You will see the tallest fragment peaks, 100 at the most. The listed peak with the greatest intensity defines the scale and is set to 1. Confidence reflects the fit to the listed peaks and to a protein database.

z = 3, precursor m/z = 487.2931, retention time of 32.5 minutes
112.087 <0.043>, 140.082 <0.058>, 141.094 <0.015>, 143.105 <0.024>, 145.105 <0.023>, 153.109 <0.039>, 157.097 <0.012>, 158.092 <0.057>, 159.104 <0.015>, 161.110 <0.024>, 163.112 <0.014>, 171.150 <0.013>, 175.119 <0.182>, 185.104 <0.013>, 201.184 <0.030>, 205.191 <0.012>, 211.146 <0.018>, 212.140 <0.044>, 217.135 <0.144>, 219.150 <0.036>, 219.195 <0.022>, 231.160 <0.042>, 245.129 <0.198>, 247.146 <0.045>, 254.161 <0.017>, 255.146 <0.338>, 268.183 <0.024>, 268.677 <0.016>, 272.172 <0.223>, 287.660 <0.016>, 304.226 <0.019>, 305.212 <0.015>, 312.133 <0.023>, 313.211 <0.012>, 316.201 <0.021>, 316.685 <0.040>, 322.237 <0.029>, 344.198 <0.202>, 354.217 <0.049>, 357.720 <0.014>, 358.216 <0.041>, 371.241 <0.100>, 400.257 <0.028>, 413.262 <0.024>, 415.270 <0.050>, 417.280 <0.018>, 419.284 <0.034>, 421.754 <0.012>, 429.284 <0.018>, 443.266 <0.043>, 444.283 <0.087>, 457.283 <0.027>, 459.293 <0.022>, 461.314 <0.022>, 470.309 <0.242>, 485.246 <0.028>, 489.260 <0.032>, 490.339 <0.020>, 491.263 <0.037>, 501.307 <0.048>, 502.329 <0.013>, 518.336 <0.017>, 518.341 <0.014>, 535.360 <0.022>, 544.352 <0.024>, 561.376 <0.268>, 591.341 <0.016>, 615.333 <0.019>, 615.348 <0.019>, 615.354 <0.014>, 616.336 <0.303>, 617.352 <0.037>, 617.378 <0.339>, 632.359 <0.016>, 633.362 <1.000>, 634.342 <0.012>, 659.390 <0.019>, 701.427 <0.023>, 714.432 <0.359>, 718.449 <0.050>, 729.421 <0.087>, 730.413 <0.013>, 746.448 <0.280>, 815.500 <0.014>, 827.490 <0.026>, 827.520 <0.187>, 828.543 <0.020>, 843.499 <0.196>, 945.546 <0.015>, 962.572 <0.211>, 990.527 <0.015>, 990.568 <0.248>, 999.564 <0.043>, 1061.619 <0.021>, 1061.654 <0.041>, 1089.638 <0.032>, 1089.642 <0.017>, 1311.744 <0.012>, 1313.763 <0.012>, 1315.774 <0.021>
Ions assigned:
| m/z | ion |
|---|---|
| 112.087 | Imm-R-17 |
| 158.092 | y_1-17 |
| 175.119 | y_1 |
| 211.146 | int. LP |
| 217.135 | int. PF-28 |
| 219.150 | int. FV-28 |
| 231.160 | b_1(2+) |
| 245.129 | int. PF |
| 247.146 | int. FV |
| 254.161 | y_2-18 |
| 255.146 | y_2-17 |
| 272.172 | y_2 |
| 305.212 | intact tag |
| 344.198 | int. PFV |
| 354.217 | y_3-17 |
| 357.720 | y_6(2+) |
| 371.241 | y_3 |
| 443.266 | int. PFVV |
| 457.283 | int. LPFV |
| 461.314 | b_1 |
| 470.309 | y_4 |
| 490.339 | a_2 |
| 501.307 | b_2-17 |
| 518.336 | b_2 |
| 615.354 | b_3-18 |
| 616.336 | b_3-17 |
| 617.378 | y_5 |
| 633.362 | b_3 |
| 714.432 | y_6 |
| 718.449 | a_4 |
| 729.421 | b_4-17 |
| 746.448 | b_4 |
| 815.500 | a_5 |
| 827.520 | y_7 |
| 843.499 | b_5 |
| 962.572 | a_6 |
| 990.568 | b_6 |
| 999.564 | y_9 |
| 1089.638 | b_7 |
Putative peptide: (itraq8)-RGDLPFVVPR
Match confidence: 0.99
Mods: an iTRAQ 8-plex tag on the N-terminus; Monoisotopic mass: 1458.8614 Da; Mass error: -2.7 ppm; Cleavages seen: 9 of 9; From protein: Myosin-9 (MYH9, A0ABI7YXZ1); Position in protein: 1944-1953; Observed mass: 1458.857 Da

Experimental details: Organism: Felis catus. Recorded for this sample: time: 7 days post-infection. The digestion used trypsin. The experiment used TripleTOF 5600 as its mass spectrometer.